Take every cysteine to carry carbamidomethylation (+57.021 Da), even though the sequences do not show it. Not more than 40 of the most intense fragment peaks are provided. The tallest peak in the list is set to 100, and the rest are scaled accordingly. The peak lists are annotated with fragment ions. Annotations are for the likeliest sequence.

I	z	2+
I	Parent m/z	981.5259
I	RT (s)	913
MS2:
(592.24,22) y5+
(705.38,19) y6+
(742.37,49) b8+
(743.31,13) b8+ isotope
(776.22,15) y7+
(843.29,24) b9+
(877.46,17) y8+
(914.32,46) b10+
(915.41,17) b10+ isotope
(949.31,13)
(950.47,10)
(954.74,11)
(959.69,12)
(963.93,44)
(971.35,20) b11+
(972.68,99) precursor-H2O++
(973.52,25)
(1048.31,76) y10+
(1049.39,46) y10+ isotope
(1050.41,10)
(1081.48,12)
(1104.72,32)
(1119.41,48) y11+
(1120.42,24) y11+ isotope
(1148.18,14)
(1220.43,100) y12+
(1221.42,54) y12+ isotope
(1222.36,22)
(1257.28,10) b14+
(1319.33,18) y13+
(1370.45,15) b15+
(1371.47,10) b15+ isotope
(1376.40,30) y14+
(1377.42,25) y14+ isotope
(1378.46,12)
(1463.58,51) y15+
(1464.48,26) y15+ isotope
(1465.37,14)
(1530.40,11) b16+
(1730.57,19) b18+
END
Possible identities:
  KSVALSGVTAGNTALCTVGR (firm, 99%)
Chemical formula: C81H144N26O28S | Monoisotopic mass: 1961.0364 Da | Bonds covered: 13 of 19 | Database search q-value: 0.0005 | Measured neutral mass: 1961.037 Da | Residues the ladder does not order: K1-L5, T17-V18, G19-R20

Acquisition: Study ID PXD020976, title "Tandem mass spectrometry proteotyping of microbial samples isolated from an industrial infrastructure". Digestion: trypsin. The instrument was LTQ Orbitrap. Fragments were measured at unit resolution, so match them within 0.5 m/z.